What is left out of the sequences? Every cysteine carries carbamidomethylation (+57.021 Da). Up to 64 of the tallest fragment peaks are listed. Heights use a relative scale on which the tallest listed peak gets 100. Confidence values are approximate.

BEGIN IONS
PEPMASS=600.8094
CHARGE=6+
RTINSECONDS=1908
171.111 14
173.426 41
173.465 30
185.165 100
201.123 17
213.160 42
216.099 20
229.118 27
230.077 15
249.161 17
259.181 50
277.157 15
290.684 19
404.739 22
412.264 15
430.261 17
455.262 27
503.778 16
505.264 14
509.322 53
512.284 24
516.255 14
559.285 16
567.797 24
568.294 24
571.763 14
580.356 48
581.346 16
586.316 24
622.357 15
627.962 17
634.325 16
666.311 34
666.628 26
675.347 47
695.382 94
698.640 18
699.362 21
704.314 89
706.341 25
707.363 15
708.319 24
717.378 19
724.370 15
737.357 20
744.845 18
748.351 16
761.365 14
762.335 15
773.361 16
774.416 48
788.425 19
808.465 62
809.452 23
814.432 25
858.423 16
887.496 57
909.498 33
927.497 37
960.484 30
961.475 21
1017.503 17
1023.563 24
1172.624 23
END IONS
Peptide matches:
1. VLNDKFGIVEGLM(ox)TTIHAYTNDQNTLDAPHKK - 90%
Modified residues: oxidation on M13 | Calculated mass: 3598.8090 Da | Mass error: +1.0 ppm | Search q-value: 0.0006 | Source protein: Glyceraldehyde-3-phosphate dehydrogenase (gap, D5RAR0) | Protein positions: 162-193
Peak labels: {"412.264": "y3", "509.322": "y4", "580.356": "y5", "290.684": "y5^2", "695.382": "y6", "808.465": "y7", "404.739": "y7^2", "909.498": "y8", "455.262": "y8^2", "1023.563": "y9", "512.284": "y9^2", "858.423": "y15^2", "213.160": "b2", "774.416": "b7", "887.496": "b8", "1172.624": "b11", "503.778": "y9-NH3^2", "567.797": "y10-NH3^2", "277.157": "b5-NH3^2", "185.165": "a2", "201.123": "int(VE-CO)", "216.099": "int(TN)", "229.118": "int(VE)", "230.077": "int(ND)", "568.294": "y10-NH3^2 13C"}

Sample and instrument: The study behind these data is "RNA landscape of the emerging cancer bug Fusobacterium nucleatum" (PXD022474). Taxonomy: Fusobacterium nucleatum subsp. nucleatum ATCC 23726. The sample: strain: ATCC 23726. Enzyme used for proteolysis: trypsin. Fragmentation: HCD; instrument: Orbitrap Fusion.